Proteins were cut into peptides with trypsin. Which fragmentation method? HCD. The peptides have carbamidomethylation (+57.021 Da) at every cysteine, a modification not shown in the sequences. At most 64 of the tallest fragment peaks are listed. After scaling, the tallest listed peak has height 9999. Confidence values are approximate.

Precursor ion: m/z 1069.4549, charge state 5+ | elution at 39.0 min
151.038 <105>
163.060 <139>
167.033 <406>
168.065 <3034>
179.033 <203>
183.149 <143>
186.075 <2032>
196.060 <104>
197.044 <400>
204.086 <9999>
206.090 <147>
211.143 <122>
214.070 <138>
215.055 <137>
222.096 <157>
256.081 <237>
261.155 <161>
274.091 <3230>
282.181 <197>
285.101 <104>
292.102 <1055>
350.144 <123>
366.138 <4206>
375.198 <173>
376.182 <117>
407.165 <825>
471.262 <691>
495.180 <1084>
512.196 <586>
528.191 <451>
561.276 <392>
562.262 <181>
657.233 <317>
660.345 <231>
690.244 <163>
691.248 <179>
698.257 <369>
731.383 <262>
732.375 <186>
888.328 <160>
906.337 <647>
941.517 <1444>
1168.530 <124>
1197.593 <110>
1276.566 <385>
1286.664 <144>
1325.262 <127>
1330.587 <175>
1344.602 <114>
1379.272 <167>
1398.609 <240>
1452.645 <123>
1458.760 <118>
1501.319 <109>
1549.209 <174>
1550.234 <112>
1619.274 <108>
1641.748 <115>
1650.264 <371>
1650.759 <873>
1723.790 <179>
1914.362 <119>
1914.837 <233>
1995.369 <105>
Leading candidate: unidentified